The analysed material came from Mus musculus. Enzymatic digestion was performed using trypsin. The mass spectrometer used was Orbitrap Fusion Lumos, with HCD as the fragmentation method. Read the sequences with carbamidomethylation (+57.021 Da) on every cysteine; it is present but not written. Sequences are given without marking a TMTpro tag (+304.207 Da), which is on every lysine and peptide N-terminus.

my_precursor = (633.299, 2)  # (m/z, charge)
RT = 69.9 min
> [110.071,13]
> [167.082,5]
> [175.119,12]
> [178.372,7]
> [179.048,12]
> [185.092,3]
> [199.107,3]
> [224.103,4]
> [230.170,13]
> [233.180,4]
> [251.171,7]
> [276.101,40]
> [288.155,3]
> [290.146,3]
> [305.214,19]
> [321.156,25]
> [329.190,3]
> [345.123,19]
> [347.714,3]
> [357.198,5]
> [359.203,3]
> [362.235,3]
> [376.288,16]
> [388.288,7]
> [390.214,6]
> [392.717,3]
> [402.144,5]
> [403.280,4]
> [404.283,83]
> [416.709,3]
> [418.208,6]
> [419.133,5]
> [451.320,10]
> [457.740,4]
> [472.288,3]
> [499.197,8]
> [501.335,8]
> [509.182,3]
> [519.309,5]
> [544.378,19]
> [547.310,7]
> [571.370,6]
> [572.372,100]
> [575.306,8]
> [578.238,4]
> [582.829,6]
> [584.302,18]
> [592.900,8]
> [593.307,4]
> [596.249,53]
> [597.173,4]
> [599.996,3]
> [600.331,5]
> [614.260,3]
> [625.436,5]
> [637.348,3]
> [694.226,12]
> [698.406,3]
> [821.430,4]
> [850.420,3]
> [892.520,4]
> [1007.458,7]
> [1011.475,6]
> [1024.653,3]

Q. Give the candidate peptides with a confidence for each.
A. VPAPPGS(+79.97)PC
P(correct): 99%

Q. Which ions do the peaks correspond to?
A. 179.048: y1 | 276.101: y2 | 305.214: whole tag | 345.123: y3-H3PO4 | 376.288: a1 | 402.144: y4-H3PO4 | 404.283: b1 | 419.133: PPGS(+79.97) internal | 499.197: y5-H3PO4 | 501.335: b2 | 544.378: a3 | 572.372: b3 | 596.249: y6-H3PO4 | 597.173: y5 | 694.226: y6 | 892.520: b7-H3PO4